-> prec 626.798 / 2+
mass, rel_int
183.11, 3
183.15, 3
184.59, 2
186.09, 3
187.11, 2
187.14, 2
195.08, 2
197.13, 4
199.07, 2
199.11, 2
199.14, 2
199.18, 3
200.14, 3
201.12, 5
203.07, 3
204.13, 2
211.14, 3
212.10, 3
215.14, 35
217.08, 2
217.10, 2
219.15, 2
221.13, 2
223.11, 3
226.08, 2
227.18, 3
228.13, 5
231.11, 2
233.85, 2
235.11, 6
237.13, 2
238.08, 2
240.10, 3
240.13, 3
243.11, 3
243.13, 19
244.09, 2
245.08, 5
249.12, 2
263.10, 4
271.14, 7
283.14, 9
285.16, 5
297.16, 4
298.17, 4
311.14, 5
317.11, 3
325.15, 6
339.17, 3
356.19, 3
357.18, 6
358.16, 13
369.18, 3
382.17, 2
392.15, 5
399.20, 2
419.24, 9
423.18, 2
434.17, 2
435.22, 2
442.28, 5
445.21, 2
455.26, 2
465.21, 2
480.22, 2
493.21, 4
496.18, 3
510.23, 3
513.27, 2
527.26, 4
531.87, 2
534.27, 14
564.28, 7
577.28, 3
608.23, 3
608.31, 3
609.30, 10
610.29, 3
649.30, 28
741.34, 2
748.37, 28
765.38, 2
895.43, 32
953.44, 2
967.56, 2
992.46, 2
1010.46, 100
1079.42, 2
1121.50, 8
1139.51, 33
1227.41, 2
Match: IEDFVDDMLR
Reliability: near certain, 99%
Elemental formula: C54H85N13O19S
Bonds covered: 7 of 9
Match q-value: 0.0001
Source protein: SWI/SNF chromatin-remodeling complex subunit SNF5 (SNF5, P18480)
Protein positions: 488-497
Observed mass: 1251.581 Da
Residues the ladder does not order: M8-R10
Matched peaks:
y8 1010.46
a2 215.14
y9 1139.51
y7 895.43
y6 748.37
y5 649.30
b2 243.13
y4 534.27
b3 358.16
y3 419.24
y9-18 1121.50
internal-DF-28 235.11
y5^2 325.15
internal-ED 245.08
internal-EDF 392.15
internal-DF 263.10
internal-ED-28 217.08

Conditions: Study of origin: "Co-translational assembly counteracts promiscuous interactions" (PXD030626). Organism of origin: Saccharomyces cerevisiae. The sample: material: affinity pull-down eluate. The peptides come from proteins digested with trypsin. Mass spectrometer used: Orbitrap Fusion Lumos. Note that fragments of known charge are reported as if singly charged.